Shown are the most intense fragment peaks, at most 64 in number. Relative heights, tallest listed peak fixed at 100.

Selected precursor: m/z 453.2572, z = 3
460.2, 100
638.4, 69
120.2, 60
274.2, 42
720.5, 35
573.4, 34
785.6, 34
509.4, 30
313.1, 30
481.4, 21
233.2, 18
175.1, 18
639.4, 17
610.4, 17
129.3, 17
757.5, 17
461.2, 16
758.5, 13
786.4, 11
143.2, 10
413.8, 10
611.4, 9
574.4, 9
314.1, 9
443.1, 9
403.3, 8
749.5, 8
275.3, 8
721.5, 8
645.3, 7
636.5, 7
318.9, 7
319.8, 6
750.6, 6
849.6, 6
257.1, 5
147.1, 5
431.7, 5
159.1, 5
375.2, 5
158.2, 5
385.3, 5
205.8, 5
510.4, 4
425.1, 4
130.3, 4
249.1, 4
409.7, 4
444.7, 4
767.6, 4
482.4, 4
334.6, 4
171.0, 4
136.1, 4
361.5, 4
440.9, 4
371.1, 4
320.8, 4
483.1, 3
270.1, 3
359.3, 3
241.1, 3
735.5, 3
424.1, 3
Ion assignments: 175.1 -> y1+ +R, 274.2 -> y2+ +V, 403.3 -> y3+ +E, 460.2 -> y4+ +G, 573.4 -> y5+ +L, 720.5 -> y6+ +F, 849.6 -> y7+ +E, 313.1 -> b3+ +RVG, 509.4 -> b5+ +PV, 638.4 -> b6+ +E, 785.6 -> b7+ +F, 481.4 -> a5+, 120.2 -> imm. F, 461.2 -> y4+ isotope, 510.4 -> b5+ isotope, 574.4 -> y5+ isotope, 639.4 -> b6+ isotope, 721.5 -> y6+ isotope, 786.4 -> b7+ isotope
Hits: {"RVGPVEFLGEVR": 0.99}
PTMs: none | Molecular formula: C61H100N18O17 | Theoretical neutral mass: 1356.7514 Da | Share of listed intensity explained: 65% | Bond coverage: 8 of 11 | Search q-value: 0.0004 | Taxon: Methylorubrum extorquens | Measured neutral mass: 1356.750 Da | Order not shown by the fragments: R1-G3, P4-V5

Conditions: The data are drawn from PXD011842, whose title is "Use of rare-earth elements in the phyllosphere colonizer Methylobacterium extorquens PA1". The sample originates from Methylorubrum extorquens PA1. Sample conditions: strain: PA1; material: bacterial cells. The enzyme used for digestion was trypsin. Acquired on Orbitrap Fusion with HCD. Low-resolution MS/MS; allow 0.5 m/z on fragment masses.